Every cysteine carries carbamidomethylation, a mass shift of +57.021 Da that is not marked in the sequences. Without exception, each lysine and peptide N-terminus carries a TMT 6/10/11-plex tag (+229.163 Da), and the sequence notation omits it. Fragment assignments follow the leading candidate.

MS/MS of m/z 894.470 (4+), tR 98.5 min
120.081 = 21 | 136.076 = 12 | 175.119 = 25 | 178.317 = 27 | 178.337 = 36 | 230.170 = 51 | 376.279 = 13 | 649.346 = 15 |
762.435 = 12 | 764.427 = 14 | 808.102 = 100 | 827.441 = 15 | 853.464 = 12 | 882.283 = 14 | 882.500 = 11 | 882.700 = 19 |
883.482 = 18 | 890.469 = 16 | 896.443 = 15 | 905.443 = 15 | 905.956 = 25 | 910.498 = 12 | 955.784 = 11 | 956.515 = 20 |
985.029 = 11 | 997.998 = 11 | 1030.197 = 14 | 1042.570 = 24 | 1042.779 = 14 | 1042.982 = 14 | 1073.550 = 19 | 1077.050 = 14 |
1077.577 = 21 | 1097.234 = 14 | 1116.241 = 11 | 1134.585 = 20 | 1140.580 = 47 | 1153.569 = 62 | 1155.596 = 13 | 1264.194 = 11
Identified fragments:
* 175.119 = y1 +R
* 883.482 = y13++
* 1077.050 = y17++
* 808.102 = y19+++ +IR
* 649.346 = b3 +YQQ
* 762.435 = b4 +L
* 1153.569 = b7 +FED
* 905.443 = b13++
* 896.443 = b13-H2O++
* 120.081 = F immonium
* 136.076 = Y immonium
* 230.170 = intact tag
Top hit: YQQLFEDIRGQSDIAITKDMFEEALR, probability 60%
Precursor neutral mass: 3573.851 Da

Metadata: Sampled organism(s): Homo sapiens. The peptides come from proteins digested with trypsin. These are HCD spectra acquired on Orbitrap Fusion Lumos.